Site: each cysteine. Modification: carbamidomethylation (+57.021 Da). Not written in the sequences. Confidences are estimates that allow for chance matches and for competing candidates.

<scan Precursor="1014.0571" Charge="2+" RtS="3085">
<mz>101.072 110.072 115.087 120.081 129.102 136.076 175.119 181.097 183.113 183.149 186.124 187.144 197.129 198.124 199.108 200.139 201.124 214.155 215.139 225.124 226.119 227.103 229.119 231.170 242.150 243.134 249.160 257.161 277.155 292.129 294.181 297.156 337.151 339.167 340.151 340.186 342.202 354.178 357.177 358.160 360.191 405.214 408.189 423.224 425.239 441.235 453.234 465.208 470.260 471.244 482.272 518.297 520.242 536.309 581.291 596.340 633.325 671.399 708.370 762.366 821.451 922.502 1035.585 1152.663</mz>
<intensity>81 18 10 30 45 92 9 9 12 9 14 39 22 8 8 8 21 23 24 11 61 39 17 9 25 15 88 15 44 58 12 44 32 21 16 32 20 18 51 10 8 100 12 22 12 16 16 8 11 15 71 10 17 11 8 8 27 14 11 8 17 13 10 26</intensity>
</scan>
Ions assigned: 405.21 [b3]; 136.08 [imm. Y]; 249.16 [a2]; 101.07 [imm. Q]; 482.27 [internal PQAGK]; 357.18 [internal QLD]; 277.16 [b2]; 297.16 [internal PQA]; 340.19 [internal IEP]; 633.33 [b5]; 1152.66 [y11]; 342.20 [internal LDI]; 354.18 [internal PQAG]; 520.24 [internal YQLD]; 441.24 [internal PEIT]; 340.15 [internal DIE-H2O]; 257.16 [internal AGK]; 471.24 [internal LDIE]; 671.40 [y6]; 470.26 [internal QLDI]; 518.30 [b4]; 358.16 [internal DIE]; 231.17 [y2]
Peptide: LYQLDIEPQAGKPEITIV
Confidence in the match: moderate
Neutral mass: 2026.100 Da

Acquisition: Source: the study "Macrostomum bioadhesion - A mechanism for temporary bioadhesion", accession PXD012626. The sample analysed here came from Macrostomum lignano. Sample details: strain: DV1. Digest: trypsin. Measured on Q Exactive (HCD).